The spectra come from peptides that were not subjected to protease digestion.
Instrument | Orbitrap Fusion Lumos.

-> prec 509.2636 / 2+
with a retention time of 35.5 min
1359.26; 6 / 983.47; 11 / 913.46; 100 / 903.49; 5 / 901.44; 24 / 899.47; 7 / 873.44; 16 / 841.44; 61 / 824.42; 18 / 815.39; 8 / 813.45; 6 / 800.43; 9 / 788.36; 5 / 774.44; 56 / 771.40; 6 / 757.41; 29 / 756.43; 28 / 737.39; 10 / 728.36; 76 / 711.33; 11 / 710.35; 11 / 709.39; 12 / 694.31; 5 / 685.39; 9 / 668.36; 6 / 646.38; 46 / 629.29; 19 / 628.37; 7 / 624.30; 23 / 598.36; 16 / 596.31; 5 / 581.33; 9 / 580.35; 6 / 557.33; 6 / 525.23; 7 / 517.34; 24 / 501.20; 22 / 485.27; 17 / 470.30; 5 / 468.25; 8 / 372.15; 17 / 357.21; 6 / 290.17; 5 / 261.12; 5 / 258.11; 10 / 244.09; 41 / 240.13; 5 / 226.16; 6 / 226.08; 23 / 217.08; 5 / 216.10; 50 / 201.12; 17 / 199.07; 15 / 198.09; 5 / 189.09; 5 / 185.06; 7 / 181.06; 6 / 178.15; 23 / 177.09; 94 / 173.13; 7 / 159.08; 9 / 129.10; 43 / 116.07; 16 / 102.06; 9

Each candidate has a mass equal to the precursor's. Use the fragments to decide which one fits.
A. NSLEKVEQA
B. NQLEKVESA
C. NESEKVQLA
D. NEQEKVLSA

Choose D, NEQEKVLSA. Count of matched b and y ions: 2 for A, 3 for B, 4 for C and 12 for D.

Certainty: high, 99%
What each peak is: Imm-E at 102.06 | y(2)-18 at 159.08 | internal LS-28 at 173.13 | y(2) at 177.09 | internal LS at 201.12 | a(2) at 216.10 | b(2)-18 at 226.08 | b(2) at 244.09 | internal EQ at 258.11 | y(3) at 290.17 | internal EKV at 357.21 | b(3) at 372.15 | internal EKVL at 470.30 | internal QEKV at 485.27 | b(4) at 501.20 | y(5) at 517.34 | y(6)-18 at 628.37 | b(5) at 629.29 | y(6) at 646.38 | b(6)-18 at 710.35 | b(6)-17 at 711.33 | b(6) at 728.36 | y(7)-18 at 756.43 | y(7)-17 at 757.41 | y(7) at 774.44 | a(7) at 813.45 | b(7)-17 at 824.42 | b(7) at 841.44 | y(8) at 903.49